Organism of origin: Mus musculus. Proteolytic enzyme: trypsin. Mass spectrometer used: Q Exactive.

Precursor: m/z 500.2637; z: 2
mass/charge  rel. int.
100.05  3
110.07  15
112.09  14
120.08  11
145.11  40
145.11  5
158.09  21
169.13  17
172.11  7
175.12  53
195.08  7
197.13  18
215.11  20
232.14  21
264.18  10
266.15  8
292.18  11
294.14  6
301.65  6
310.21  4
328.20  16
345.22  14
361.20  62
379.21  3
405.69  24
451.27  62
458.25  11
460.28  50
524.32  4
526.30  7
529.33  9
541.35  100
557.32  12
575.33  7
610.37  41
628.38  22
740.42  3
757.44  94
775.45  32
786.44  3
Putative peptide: [iTRAQ4plex]-FS[Phospho]PVLGR (confidence 99%)
Calculated mass: 998.5072 Da
Precursor error: +5.6 ppm
Intensity explained: 64%
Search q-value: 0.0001
Organism: Mus musculus
Order taken from the database: P3-V4
Fragment ions: 175.12: y1, 232.14: y2, 345.22: y3, 541.35: y5, 292.18: b1, 158.09: y1-NH3, 215.11: y2-NH3, 328.20: y3-NH3, 524.32: y5-NH3, 610.37: y6-H3PO4, 361.20: b2-H3PO4, 458.25: b3-H3PO4, 557.32: b4-H3PO4, 264.18: a1, 451.27: p-H3PO4++, 169.13: internal-PV-CO, 197.13: internal-PV, 310.21: internal-PVL, 112.09: Imm-R-NH3, 120.08: Imm-F, 145.11: whole tag